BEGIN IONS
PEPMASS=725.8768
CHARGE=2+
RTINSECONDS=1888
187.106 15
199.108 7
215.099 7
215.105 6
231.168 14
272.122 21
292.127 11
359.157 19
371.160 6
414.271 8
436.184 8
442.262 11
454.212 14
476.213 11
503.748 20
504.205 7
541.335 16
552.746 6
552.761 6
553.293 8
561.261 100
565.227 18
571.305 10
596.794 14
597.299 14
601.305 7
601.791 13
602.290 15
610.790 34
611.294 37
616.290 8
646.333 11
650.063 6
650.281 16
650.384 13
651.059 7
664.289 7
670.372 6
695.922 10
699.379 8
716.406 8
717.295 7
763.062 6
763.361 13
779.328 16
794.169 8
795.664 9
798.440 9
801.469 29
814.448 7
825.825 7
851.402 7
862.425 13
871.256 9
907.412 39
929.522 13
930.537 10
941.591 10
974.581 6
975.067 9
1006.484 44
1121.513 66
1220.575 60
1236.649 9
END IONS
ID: DVGSYQEKVDVVL (99%)
Modifications: none
Theoretical neutral mass: 1449.7351 Da
Error: +2.7 ppm
Cleavages seen: 10 of 12
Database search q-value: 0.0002
Protein: Scavenger receptor cysteine-rich domain-containing protein DMBT1 (Dmbt1, Q60997)
Protein positions: 2003-2015
Taxon: Mus musculus
Precursor neutral mass: 1449.739 Da
Assigned peaks: 187.106 = a2; 215.105 = b2; 231.168 = y2; 272.122 = b3; 292.127 = internal YQ; 359.157 = b4; 436.184 = internal GSYQ; 454.212 = b8(2+); 503.748 = b9(2+); 504.205 = b5-H2O; 552.746 = b10-NH3(2+); 561.261 = b10(2+); 601.791 = b11-H2O(2+); 602.290 = b11-NH3(2+); 610.790 = b11(2+); 611.294 = b11(2+) M+1; 650.281 = b6; 779.328 = b7; 801.469 = y7; 907.412 = b8; 929.522 = y8; 1006.484 = b9; 1121.513 = b10; 1220.575 = b11; 1236.649 = y11

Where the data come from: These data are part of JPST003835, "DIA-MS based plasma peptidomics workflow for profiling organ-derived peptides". Sample origin: Mus musculus. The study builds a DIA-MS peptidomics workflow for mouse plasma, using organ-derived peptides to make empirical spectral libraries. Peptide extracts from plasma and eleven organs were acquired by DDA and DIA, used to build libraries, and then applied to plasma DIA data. Sample details: material: pancreas; extract: endogenous peptide extract. Data were acquired on peptides that had not been treated with a protease. Measurements were performed with timsTOF HT as the instrument.